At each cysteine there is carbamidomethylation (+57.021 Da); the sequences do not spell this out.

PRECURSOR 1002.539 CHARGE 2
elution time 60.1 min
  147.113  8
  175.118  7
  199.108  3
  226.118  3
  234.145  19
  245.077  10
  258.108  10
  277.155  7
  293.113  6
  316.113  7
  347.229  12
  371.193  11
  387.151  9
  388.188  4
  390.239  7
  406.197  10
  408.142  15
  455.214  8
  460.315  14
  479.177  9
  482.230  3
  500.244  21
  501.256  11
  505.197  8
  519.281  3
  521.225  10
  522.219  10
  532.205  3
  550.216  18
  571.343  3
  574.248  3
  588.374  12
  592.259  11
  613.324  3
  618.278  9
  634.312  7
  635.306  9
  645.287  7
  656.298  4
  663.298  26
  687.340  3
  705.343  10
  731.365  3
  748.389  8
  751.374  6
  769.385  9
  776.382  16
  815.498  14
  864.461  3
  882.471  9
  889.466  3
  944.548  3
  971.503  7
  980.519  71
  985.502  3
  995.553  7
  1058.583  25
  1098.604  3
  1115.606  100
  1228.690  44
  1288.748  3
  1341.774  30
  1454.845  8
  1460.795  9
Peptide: AADEYLLLGGGEGGLQLLSK
How sure: 0.99
Runners-up: none
Mods: none
Elemental formula: C89H146N22O30
Explained intensity: 66%
Backbone bonds with an ion: 14 of 19
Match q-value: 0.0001
Taxon: Myxococcus xanthus
Measured neutral mass: 2003.063 Da
Residues the ladder does not order: A1-D3, G13-L15
Assigned peaks:
m/z 147.113: y1
m/z 234.145: y2
m/z 347.229: y3
m/z 460.315: y4
m/z 588.374: y5
m/z 815.498: y8
m/z 944.548: y9
m/z 1058.583: y11
m/z 1115.606: y12
m/z 1228.690: y13
m/z 1341.774: y14
m/z 1454.845: y15
m/z 258.108: b3
m/z 387.151: b4
m/z 550.216: b5
m/z 663.298: b6
m/z 776.382: b7
m/z 889.466: b8
m/z 571.343: y5-NH3
m/z 532.205: b5-H2O
m/z 645.287: b6-H2O
m/z 985.502: b10-H2O
m/z 522.219: a5
m/z 635.306: a6
m/z 748.389: a7
m/z 245.077: internal DE
m/z 277.155: internal YL
m/z 293.113: internal EY
m/z 316.113: internal ADE
m/z 388.188: internal EYL-H2O
m/z 390.239: internal YLL
m/z 406.197: internal EYL
m/z 408.142: internal DEY
m/z 479.177: internal ADEY
m/z 519.281: internal EYLL
m/z 521.225: internal DEYL

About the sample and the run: The biological source of the sample is Myxococcus xanthus DK 1622. Conditions of this sample: strain: DK1622 derivative. Digested with trypsin. Acquisition was done on Q Exactive.